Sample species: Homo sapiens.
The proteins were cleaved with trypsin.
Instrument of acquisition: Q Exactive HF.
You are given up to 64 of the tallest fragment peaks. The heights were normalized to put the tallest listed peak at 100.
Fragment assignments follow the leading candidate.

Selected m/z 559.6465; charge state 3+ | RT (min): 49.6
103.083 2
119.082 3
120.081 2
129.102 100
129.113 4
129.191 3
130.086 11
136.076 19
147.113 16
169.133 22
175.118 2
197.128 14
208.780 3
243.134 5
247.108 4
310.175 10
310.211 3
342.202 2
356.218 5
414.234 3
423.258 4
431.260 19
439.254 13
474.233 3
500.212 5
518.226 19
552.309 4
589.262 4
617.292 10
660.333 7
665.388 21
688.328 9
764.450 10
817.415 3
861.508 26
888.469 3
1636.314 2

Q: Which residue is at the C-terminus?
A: Lysine, i.e. K.

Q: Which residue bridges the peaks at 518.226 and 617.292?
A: The distance between the peaks is 99.066, which fits the residue mass of valine (V), 99.068.

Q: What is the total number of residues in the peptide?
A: It has 14 residues.

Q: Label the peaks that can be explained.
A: 147.113: y1, 310.175: y2, 423.258: y3, 552.309: y4, 665.388: y5, 764.450: y6, 861.508: y7, 431.260: y7++, 518.226: b4, 617.292: b5, 688.328: b6, 129.102: y1-H2O, 130.086: y1-NH3, 500.212: b4-H2O, 247.108: a2, 660.333: a6, 169.133: internal-PV-CO, 197.128: internal-PV, 243.134: internal-IE, 310.211: internal-PVI, 342.202: internal-VIE, 356.218: internal-IEL, 414.234: internal-KDVA, 439.254: internal-PVIE, 136.076: imm. Y

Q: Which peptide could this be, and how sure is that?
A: (-17.03)-QYKDVAKPVIELYK
Est. probability: 0.99
Other possibilities: none found

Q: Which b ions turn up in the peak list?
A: b4, b5 and b6.